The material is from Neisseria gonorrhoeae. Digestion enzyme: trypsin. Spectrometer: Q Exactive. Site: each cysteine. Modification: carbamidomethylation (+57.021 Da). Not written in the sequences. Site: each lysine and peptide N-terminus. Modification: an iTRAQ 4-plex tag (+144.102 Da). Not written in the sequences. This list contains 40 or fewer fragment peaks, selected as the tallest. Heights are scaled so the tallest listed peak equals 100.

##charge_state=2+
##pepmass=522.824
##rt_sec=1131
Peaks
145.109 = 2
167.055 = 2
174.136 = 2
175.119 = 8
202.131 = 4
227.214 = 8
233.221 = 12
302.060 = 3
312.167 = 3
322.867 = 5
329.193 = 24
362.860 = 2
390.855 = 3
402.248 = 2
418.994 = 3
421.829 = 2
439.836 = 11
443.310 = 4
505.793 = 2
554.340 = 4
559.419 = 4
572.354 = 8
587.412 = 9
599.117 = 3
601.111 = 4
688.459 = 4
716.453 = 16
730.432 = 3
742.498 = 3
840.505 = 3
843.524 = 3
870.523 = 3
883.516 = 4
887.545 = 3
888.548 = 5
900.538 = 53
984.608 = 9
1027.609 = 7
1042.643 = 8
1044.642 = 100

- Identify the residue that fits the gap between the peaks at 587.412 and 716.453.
  Subtraction gives 129.041, which matches the residue mass of glutamate (E) (129.043).

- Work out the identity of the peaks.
  y(1) +R 175.119, y(3) +PG 329.193, y(5) +KE 730.432, y(6) +L 843.524, b(1) +G 202.131, b(3) +LK 587.412, b(4) +E 716.453, b(6) +PG 870.523, y(3)-NH3 312.167, a(1) 174.136, a(3) 559.419, a(4) 688.459, precursor 1044.642, tag ion 145.109

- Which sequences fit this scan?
  GLKEPGR (confidence 0.99)

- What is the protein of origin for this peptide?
  LysM peptidoglycan-binding domain-containing protein (E8M63_02445, A0AAX2TRT8), residues 202 to 208; it is shared, with other genes numbering 3.